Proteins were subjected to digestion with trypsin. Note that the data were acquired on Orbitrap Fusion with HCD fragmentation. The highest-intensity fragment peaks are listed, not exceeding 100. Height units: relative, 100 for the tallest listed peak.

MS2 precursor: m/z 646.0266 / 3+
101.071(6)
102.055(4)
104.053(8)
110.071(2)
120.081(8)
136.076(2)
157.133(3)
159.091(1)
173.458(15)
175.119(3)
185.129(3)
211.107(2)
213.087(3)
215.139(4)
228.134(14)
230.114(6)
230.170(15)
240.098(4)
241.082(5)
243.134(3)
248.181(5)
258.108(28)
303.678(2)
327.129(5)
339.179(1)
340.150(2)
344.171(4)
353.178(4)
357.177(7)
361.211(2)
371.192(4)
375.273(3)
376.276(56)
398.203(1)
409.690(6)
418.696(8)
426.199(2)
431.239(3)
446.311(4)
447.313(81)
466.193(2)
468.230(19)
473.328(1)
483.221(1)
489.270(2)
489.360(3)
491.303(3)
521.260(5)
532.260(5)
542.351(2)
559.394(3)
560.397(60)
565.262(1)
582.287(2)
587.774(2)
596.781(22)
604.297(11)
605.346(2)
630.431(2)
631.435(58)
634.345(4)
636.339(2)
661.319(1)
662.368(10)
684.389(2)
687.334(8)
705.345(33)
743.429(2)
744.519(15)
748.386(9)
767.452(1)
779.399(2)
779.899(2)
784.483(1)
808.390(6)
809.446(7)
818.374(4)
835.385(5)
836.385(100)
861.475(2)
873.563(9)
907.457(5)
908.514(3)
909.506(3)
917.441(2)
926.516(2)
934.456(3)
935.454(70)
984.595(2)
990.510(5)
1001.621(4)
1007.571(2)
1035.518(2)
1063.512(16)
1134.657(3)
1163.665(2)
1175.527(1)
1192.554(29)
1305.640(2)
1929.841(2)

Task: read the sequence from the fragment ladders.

The 3+ precursor at m/z 646.0266 corresponds to a neutral mass of 1935.058 Da.

y ions, from the C-terminus, starting at water plus a proton (19.018):
y1 376.276: +357.258 = K(+229.16)
y2 447.313: +71.037 = A
y3 560.397: +113.084 = L/I
y4 631.435: +71.038 = A
y5 744.519: +113.084 = L/I
y6 873.563: +129.044 = E
y7 1001.621: +128.058 = Q
Between the last y ion and the whole peptide (MH+): 934.44 = a stretch that the mass alone does not identify

The b ions, taken from the N-terminus, build up from a proton (1.007):
b1 361.211: +360.204 = M with the terminal +229.16
b2 489.270: +128.059 = Q
b3 604.297: +115.027 = D
b4 705.345: +101.048 = T
b5 836.385: +131.040 = M
b6 935.454: +99.069 = V
b7 1063.512: +128.058 = Q
b8 1192.554: +129.042 = E
b9 1305.640: +113.086 = L/I

Matched to [+229.1629]-MQDTMVQELALAK[+229.1629], 1935.058 Da calc. Caveat: nothing in these steps tells L from I.

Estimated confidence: confident
Fragment matches: {"Q immonium": 101.071, "E immonium": 102.055, "M immonium": 104.053, "int. LA-CO": 157.133, "int. LA": 185.129, "int. EL-CO": 215.139, "int. VQ": 228.134, "int. QE-CO": 230.114, "tag ion": 230.170, "int. QE-H2O": 240.098, "int. EL": 243.134, "int. QE": 258.108, "int. VQE": 357.177, "b1": 361.211, "int. QEL": 371.192, "y1": 376.276, "y2": 447.313, "b2": 489.270, "y3": 560.397, "b3": 604.297, "y4": 631.435, "b4-H2O": 687.334, "b4": 705.345, "y5": 744.519, "a5": 808.390, "b5-H2O": 818.374, "b5": 836.385, "y6": 873.563, "a6": 907.457, "b6-H2O": 917.441, "b6": 935.454, "y7-NH3": 984.595, "y7": 1001.621, "a7": 1035.518, "b7": 1063.512, "b8-NH3": 1175.527, "b8": 1192.554, "b9": 1305.640}